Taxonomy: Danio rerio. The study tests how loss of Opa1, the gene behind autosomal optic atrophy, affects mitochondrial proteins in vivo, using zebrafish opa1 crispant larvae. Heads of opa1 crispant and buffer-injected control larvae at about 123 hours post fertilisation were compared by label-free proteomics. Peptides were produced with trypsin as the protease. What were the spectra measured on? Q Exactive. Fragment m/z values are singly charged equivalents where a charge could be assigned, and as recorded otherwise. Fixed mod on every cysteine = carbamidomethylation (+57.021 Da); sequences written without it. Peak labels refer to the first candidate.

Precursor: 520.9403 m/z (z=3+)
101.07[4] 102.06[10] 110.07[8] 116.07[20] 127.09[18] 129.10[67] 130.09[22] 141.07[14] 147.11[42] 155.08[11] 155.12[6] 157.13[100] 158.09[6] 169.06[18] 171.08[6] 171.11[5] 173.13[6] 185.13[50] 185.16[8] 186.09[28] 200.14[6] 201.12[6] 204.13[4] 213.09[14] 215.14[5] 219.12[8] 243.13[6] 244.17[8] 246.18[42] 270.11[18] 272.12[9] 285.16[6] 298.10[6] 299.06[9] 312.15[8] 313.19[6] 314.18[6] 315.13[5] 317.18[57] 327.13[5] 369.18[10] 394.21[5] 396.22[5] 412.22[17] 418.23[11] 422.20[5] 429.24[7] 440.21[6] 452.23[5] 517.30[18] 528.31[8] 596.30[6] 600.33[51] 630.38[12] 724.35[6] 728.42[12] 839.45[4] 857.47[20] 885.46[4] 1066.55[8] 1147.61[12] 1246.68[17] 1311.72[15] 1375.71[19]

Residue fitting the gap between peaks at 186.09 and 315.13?
Taking the difference yields 129.04, in agreement with glutamate (E), residue mass 129.04.

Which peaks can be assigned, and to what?
y1 +K (147.11), y2 +V (246.18), y4 +GD (418.23), y5 +V (517.30), y6 +L (630.38), y10 (1147.61), y11 +V (1246.68), y12 +E (1375.71), b2 +AN (186.09), b3 +E (315.13), y1-H2O (129.10), y1-NH3 (130.09), y12-CH4SO (1311.72), b2-NH3 (169.06), b3-NH3 (298.10), a2 (158.09), internal-VGD (272.12), immonium E (102.06)

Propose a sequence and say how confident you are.
ANEVDRM(ox)VLVGDVK
Estimated probability: 99%

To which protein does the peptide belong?
Ribose-phosphate pyrophosphokinase 1 (prps1a, Q4KME9), residues 201 to 214; it is shared, with other genes numbering 1.

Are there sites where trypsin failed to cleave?
No cut occurred after R6, so the count is 1.

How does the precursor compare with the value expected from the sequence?
A theoretical m/z of 520.9399 puts the error at +0.8 ppm.

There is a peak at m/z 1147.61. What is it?
Peak m/z 1147.61 -> y10: the last 10 residues (DRMVLVGDVK), charge 1+.